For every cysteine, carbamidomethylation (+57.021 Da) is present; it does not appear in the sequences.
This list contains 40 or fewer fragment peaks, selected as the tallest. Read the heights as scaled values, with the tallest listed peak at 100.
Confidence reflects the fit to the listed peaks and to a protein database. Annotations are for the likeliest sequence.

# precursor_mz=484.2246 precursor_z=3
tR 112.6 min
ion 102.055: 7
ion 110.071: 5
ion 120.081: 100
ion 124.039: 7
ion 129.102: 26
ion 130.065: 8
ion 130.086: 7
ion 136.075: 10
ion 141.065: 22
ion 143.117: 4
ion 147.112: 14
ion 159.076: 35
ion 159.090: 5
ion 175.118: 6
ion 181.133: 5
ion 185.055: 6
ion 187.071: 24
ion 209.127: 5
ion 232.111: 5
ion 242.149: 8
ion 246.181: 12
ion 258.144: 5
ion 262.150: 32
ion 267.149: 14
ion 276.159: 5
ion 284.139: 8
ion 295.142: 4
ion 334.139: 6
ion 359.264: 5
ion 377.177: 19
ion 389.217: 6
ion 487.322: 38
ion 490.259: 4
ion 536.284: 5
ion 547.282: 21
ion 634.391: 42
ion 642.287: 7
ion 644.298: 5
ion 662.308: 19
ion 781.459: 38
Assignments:
ion	m/z
y1	175.118
y2	262.150
y3	377.177
y4	490.259
y5	547.282
y6	662.308
b5	642.287
y6-H2O	644.298
imm F	120.081
imm W	159.090
Peptide: DDKPWFDGLDSR [high, 99%]
Modified residues: none
Chemical formula: C64H91N17O22
Calculated monoisotopic mass: 1449.6525 Da
Precursor error: -0.3 ppm
Explained intensity: 36%
Cleavages seen: 7 of 11
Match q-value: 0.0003
Protein match: Protein smoothened (smo, P91682)
Position in protein: 69-80
Precursor neutral mass: 1449.652 Da
Residues whose order the peaks leave open: D1-W5
Probably mixed in: GEFFGALVK/2 at m/z 484.27, with y1 147.112, b2 187.071, y2 246.181, b3 334.139, y3 359.264, y5 487.322, y6 634.391, y7 781.459

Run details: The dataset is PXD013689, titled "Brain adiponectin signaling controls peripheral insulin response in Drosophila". The sample analysed here came from Drosophila melanogaster. The sample: material: whole larvae lysate; extract: anti-Myc immunoprecipitation. Digestion: trypsin. For these measurements the instrument was Q Exactive.